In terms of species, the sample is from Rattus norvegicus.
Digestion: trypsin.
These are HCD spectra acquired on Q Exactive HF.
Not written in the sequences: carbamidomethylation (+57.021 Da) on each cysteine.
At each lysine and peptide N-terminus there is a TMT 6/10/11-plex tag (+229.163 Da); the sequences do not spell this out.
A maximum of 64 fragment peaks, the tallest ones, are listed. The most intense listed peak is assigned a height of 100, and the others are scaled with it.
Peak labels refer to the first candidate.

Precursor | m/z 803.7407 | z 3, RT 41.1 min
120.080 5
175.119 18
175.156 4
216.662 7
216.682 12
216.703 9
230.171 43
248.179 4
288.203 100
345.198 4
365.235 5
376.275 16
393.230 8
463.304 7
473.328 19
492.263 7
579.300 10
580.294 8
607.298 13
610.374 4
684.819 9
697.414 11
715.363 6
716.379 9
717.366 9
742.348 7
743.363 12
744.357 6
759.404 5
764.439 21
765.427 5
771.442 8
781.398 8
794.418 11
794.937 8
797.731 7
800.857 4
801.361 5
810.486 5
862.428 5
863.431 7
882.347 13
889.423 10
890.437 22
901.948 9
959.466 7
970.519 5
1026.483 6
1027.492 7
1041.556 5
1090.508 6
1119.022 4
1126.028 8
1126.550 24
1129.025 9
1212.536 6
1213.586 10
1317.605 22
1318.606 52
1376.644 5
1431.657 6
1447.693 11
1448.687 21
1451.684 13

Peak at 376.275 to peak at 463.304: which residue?
They sit 87.029 apart, and that matches serine (S) (residue mass 87.032).

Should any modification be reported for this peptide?
No, there is none to report.

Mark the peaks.
376.275 y1, 463.304 y2, 610.374 y3, 697.414 y4, 810.486 y5, 970.519 y6, 1041.556 y7, 764.439 y9 2+, 901.948 y11 2+, 959.466 y12 2+, 492.263 b2, 607.298 b3, 882.347 b5, 684.819 b7 2+, 579.300 a3, 797.731 p-H2O 3+, 120.080 immonium F, 230.171 cleaved tag

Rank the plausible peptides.
FDDCDKEACLSFSK
Confidence in the match: very high
Alternative assignments: -

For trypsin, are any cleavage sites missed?
The chain stayed uncut after K6, which makes 1.

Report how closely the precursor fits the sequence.
We calculate m/z 803.7393, so the error is +1.7 ppm.